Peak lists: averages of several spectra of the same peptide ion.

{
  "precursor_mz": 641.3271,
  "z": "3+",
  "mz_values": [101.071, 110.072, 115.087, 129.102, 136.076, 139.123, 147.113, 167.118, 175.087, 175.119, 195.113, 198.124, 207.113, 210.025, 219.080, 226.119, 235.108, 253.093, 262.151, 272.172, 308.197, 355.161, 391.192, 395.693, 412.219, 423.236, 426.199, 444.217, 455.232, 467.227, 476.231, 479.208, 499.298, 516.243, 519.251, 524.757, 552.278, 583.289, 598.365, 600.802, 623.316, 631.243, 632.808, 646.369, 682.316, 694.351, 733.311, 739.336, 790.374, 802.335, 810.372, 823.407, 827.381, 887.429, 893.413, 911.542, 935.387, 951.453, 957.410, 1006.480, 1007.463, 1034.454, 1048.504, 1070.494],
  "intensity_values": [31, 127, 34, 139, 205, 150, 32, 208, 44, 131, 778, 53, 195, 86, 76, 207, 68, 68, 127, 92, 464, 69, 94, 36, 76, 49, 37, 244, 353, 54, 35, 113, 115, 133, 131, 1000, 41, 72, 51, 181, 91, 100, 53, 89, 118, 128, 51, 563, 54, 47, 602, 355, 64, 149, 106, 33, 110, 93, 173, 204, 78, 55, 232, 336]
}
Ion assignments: 136.076 (imm Y) | 175.119 (y1) | 110.072 (imm H) | 499.298 (y4) | 631.243 (b5) | 646.369 (y11^2+) | 253.093 (b2) | 598.365 (y5) | 911.542 (y8) | 101.071 (imm Q)
Putative peptide: HDYTNPPWNAKVPVQR (high, 90%)
Modified residues: none; Elemental formula: C87H128N26O24; Calculated mass: 1920.9595 Da; Species: Escherichia coli; Order not fixed by the main ion series: H1-D2, Y3-N5, P6-W8, N9-K11, P13-Q15

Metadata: The sample analysed here came from Escherichia coli. The data were collected using HCD fragmentation.